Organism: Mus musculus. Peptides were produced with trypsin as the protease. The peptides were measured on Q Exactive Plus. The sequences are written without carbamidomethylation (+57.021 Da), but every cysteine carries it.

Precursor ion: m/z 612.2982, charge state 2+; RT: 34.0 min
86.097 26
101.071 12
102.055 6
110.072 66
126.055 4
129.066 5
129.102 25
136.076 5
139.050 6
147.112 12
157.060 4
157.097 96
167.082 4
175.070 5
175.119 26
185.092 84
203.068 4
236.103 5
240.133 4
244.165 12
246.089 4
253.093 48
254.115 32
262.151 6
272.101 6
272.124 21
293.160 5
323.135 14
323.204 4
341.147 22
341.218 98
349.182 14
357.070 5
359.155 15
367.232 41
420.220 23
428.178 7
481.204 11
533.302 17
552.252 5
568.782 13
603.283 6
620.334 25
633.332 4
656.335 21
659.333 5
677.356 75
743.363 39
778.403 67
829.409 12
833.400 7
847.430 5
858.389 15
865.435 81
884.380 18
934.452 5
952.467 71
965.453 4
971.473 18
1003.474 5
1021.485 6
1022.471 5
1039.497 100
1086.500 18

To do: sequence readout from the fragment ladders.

Neutral precursor mass: 1222.582 Da, from m/z 612.2982 at charge 2+.

Start at 19.018 (water plus a proton) and follow the y series from the C-terminus:
y1 175.119: +156.101 = R
y2 262.151: +87.032 = S
y3 349.182: +87.031 = S
y4 420.220: +71.038 = A
y5 533.302: +113.082 = L/I
y6 620.334: +87.032 = S
y7 677.356: +57.022 = G
y8 778.403: +101.047 = T
y9 865.435: +87.032 = S
y10 952.467: +87.032 = S
y11 1039.497: +87.030 = S
MH+ exceeds the last y ion by 184.09, corresponding to a gap, perhaps P + S

b ions, from the N-terminus, starting at a proton (1.007):
b2 185.092: +184.085 = a gap, perhaps P + S
b3 272.124: +87.032 = S
b4 359.155: +87.031 = S

Together the steps give <gap 184.085>SSSTGSLASSR, with each open stretch written as its mass. Mass does not tell L from I, so L stands for either.

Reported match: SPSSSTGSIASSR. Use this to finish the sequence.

SP accounts for the 184.085 gap (calc. 184.085).
The whole peptide comes to 1222.579 Da, against 1222.582 measured.

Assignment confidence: almost certain
Ions assigned:
m/z 175.119: y1
m/z 262.151: y2
m/z 349.182: y3
m/z 420.220: y4
m/z 533.302: y5
m/z 620.334: y6
m/z 677.356: y7
m/z 778.403: y8
m/z 865.435: y9
m/z 952.467: y10
m/z 1039.497: y11
m/z 568.782: y12^2
m/z 185.092: b2
m/z 272.124: b3
m/z 359.155: b4
m/z 847.430: y9-H2O
m/z 934.452: y10-H2O
m/z 1021.485: y11-H2O
m/z 1022.471: y11-NH3
m/z 167.082: b2-H2O
m/z 254.115: b3-H2O
m/z 341.147: b4-H2O
m/z 428.178: b5-H2O
m/z 157.097: a2
m/z 157.060: internal SS-H2O
m/z 175.070: internal SS
m/z 86.097: imm(L/I)
Probably mixed in: HDIDSPPASER/2 at m/z 612.29, with b2 253.093, b4 481.204, y6 656.335, y7 743.363, y8 858.389, y9 971.473, y10 1086.500